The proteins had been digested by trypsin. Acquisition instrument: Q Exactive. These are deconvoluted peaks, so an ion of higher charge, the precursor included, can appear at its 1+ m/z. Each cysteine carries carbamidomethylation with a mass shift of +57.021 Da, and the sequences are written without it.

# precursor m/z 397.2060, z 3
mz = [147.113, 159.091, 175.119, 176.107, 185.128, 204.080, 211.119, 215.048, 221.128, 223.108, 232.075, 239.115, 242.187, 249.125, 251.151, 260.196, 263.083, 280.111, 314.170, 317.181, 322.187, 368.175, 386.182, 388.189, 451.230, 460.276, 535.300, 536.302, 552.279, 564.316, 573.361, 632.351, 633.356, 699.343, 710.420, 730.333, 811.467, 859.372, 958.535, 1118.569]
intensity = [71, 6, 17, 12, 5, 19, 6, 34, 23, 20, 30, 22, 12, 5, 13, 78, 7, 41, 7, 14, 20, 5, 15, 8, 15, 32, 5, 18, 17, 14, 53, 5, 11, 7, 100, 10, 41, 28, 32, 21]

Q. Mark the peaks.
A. 147.113 = y1, 260.196 = y2, 460.276 = y4, 573.361 = y5, 710.420 = y6, 811.467 = y7, 958.535 = y8, 1118.569 = y9, 232.075 = b2, 730.333 = b6, 242.187 = y2-H2O, 204.080 = a2, 185.128 = int(LA), 211.119 = int(TH-CO), 221.128 = int(FT-CO), 239.115 = int(TH), 249.125 = int(FT), 251.151 = int(HL), 314.170 = int(LAE), 322.187 = int(HLA), 386.182 = int(FTH), 451.230 = int(HLAE)

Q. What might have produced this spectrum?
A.
#1 ACFTHLAELK	high